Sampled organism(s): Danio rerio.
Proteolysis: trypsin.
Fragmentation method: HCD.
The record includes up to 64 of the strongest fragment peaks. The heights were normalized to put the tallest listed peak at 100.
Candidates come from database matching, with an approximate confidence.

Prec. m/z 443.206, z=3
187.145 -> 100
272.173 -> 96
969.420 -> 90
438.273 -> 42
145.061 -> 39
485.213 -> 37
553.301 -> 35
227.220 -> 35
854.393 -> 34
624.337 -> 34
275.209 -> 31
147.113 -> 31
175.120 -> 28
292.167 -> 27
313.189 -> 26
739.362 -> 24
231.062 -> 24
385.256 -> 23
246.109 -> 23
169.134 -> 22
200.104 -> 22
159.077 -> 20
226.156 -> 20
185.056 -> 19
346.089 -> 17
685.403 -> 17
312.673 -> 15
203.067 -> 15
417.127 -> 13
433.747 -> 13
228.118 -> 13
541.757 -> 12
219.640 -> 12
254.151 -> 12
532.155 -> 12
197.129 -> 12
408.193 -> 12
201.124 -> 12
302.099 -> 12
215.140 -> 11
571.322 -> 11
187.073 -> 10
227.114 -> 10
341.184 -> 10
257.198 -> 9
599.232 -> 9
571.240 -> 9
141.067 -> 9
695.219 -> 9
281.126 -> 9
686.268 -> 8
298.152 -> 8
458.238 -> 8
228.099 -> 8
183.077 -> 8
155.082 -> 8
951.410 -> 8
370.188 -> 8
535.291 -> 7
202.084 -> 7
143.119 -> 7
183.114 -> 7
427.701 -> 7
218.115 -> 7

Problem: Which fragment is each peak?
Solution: 147.11 [y1], 275.21 [y2], 438.27 [y3], 219.64 [y3++], 553.30 [y4], 624.34 [y5], 312.67 [y5++], 739.36 [y6], 370.19 [y6++], 854.39 [y7], 427.70 [y7++], 969.42 [y8], 485.21 [y8++], 541.76 [y9++], 145.06 [b2], 246.11 [b3], 257.20 [y2-H2O], 535.29 [y4-H2O], 951.41 [y8-H2O], 228.10 [b3-H2O], 341.18 [b4-H2O], 571.24 [b6-H2O], 686.27 [b7-H2O], 218.12 [a3], 141.07 [internal-GT-H2O], 159.08 [internal-GT], 187.07 [internal-DA], 187.15 [internal-TI-CO], 197.13 [internal-TI-H2O], 203.07 [internal-DD-CO], 215.14 [internal-TI], 231.06 [internal-DD], 292.17 [internal-YK], 302.10 [internal-DDA], 346.09 [internal-DDD], 417.13 [internal-DDDA]

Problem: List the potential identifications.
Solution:
1) SGTIDDDADYKK - 99%

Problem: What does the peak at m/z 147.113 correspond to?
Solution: m/z: 147.113 | Ion: y1 | Description: the last residue (K), charge 1+

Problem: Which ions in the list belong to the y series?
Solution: y1, y2, y3, y4, y5, y6, y7, y8 and y9.

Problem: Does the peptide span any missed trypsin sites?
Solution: n = 1; after K11.